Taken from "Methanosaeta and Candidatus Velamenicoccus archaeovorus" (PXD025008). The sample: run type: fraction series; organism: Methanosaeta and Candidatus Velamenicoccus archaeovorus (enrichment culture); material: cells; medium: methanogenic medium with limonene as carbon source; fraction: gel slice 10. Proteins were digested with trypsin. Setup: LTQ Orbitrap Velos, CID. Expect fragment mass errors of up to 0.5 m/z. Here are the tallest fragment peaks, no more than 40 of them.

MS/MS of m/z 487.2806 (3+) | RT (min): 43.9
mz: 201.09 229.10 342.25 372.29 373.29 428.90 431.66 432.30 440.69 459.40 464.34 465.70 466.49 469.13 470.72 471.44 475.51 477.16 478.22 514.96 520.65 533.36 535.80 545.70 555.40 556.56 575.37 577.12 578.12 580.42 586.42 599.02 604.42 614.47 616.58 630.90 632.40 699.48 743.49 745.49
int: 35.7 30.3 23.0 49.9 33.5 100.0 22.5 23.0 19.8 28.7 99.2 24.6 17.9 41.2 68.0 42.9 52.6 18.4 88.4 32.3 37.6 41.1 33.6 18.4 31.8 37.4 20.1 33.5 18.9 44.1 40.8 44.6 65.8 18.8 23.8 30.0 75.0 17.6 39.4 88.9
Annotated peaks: 432.30: y4; 533.36: y5; 604.42: y6; 440.69: y8++; 580.42: b5; 743.49: b6; 372.29: b6++; 428.90: b7++; 464.34: b8++; 514.96: b9++; 699.48: y7-H2O
Best candidate: RNPIVYLATVEGK
Confidence in the match: fairly confident, 90%
Elemental formula: C66H110N18O19 | Error: +0.3 ppm | Matched intensity: 33% | Residues the ladder does not order: R1-V5, V10-K13